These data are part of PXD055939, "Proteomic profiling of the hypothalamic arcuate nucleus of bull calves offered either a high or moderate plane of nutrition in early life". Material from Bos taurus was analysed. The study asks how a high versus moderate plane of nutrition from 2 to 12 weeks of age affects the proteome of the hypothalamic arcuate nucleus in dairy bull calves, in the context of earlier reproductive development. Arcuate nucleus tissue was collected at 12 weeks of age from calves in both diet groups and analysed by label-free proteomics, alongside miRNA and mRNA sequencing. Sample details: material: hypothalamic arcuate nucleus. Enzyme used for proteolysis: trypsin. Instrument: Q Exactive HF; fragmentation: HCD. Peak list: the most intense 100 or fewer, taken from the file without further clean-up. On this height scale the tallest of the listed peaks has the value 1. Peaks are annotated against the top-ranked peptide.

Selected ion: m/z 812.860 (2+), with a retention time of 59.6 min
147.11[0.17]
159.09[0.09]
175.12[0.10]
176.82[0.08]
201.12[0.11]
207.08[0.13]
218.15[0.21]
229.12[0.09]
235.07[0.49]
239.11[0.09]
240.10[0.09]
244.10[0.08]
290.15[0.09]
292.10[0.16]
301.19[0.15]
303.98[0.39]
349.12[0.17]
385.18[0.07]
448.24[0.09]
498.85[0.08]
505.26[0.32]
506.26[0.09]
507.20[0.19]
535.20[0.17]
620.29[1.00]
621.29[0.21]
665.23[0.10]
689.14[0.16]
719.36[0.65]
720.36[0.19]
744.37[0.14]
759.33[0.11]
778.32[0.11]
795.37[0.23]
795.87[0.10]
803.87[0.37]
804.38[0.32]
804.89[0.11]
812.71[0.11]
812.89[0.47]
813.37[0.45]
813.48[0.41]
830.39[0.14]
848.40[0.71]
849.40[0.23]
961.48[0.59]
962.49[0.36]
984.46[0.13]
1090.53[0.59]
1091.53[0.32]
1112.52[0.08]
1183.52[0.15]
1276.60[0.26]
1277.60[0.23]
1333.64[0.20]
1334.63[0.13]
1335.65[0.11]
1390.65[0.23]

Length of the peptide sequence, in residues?
15 amino acid residues.

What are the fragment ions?
147.11 = y1 | 218.15 = y2 | 448.24 = y4 | 505.26 = y5 | 620.29 = y6 | 719.36 = y7 | 848.40 = y8 | 961.48 = y9 | 1090.53 = y10 | 1276.60 = y11 | 1390.65 = y13 | 235.07 = b2 | 292.10 = b3 | 349.12 = b4 | 535.20 = b5 | 201.12 = y2-NH3 | 830.39 = y8-H2O | 207.08 = a2 | 507.20 = a5 | 229.12 = int(EV) | 159.09 = imm W | 506.26 = y5 isotope | 621.29 = y6 isotope | 720.36 = y7 isotope | 849.40 = y8 isotope | 962.49 = y9 isotope | 1091.53 = y10 isotope | 1277.60 = y11 isotope

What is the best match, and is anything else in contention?
M[Oxidation]SGGWELEVN[Deamidated]GTEAK
Certainty: 99%

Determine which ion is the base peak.
m/z 620.29, ion y6, the last 6 residues (NGTEAK), charge 1+.

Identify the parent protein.
Complement component 1 Q subcomponent-binding protein, mitochondrial (C1QBP, Q3T0B6), residues 102 to 116.